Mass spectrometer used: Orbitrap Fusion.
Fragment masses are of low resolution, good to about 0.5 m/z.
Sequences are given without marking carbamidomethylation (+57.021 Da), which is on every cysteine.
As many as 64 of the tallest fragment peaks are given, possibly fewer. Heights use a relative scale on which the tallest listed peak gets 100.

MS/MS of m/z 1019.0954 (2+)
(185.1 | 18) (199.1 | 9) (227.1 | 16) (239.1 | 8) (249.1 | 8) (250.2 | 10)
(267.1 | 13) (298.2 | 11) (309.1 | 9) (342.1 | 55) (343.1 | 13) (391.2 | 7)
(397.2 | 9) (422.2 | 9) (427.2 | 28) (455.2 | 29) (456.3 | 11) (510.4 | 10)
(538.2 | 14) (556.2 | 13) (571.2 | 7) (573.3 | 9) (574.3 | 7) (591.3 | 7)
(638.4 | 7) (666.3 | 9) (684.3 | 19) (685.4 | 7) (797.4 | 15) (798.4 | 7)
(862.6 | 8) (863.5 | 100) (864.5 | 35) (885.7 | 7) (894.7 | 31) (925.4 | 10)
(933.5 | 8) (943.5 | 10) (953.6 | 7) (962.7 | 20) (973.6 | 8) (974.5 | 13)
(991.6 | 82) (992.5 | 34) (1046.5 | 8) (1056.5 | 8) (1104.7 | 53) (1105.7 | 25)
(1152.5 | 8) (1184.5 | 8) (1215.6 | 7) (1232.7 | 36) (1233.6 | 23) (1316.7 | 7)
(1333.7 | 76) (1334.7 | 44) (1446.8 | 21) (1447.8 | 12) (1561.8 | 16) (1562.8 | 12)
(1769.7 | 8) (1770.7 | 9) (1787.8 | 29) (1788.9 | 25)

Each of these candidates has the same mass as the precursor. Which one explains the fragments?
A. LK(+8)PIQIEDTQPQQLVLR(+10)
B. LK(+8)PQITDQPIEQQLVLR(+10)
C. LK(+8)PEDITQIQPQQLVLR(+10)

LK(+8)PEDITQIQPQQLVLR(+10), candidate C. How many b and y ions does each candidate match? 12 for A, 12 for B and 19 for C.

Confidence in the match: secure, 99%
Matched peaks: 185.1 y1, 298.2 y2, 397.2 y3, 510.4 y4, 638.4 y5, 863.5 y7, 991.6 y8, 1104.7 y9, 1232.7 y10, 1333.7 y11, 1446.8 y12, 1561.8 y13, 1787.8 y15, 894.7 y15++, 962.7 y16++, 250.2 b2, 591.3 b5, 933.5 b8, 1046.5 b9, 973.6 y8-H2O, 974.5 y8-NH3, 1215.6 y10-NH3, 1316.7 y11-NH3, 885.7 y15-H2O++, 953.6 y16-H2O++, 573.3 b5-H2O, 864.5 y7 isotope, 992.5 y8 isotope, 1105.7 y9 isotope, 1233.6 y10 isotope, 1334.7 y11 isotope, 1447.8 y12 isotope, 1562.8 y13 isotope, 1788.9 y15 isotope